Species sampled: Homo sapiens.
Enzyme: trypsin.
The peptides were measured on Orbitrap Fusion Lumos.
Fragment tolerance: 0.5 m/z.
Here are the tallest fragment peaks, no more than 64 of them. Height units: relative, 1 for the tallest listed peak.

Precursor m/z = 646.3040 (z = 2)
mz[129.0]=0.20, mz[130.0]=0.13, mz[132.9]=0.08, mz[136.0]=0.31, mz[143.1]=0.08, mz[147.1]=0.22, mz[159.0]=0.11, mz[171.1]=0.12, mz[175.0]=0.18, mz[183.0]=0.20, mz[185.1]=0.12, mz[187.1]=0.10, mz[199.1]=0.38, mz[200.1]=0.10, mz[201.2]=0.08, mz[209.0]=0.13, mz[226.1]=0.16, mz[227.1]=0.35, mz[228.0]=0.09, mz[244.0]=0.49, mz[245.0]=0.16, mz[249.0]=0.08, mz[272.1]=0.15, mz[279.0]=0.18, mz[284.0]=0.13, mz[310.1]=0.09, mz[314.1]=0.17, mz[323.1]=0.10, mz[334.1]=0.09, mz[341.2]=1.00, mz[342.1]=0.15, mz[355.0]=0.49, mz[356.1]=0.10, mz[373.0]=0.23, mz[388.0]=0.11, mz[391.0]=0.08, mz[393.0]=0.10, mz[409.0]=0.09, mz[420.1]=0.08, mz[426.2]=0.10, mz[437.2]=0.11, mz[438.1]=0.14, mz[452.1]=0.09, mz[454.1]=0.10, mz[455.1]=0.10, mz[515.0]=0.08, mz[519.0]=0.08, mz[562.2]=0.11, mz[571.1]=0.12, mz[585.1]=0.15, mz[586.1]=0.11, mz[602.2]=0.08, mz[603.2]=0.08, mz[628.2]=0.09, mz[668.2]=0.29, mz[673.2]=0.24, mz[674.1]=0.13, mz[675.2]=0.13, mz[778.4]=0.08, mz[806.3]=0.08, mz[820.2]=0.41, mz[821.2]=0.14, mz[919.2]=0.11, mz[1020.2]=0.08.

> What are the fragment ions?
m/z 147.1: y1
m/z 244.0: y2
m/z 341.2: y3
m/z 673.2: y6
m/z 820.2: y7
m/z 245.0: b2
m/z 373.0: b3
m/z 226.1: y2-H2O
m/z 323.1: y3-H2O
m/z 437.2: y4-H2O
m/z 515.0: y9-H2O²⁺
m/z 355.0: b3-H2O
m/z 454.1: b4-H2O
m/z 602.2: b5-NH3
m/z 227.1: b2-H2O or y2-NH3
m/z 674.1: y6 M+1
m/z 821.2: y7 M+1

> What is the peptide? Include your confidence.
EDQVFSMNPPK (prob. 99%)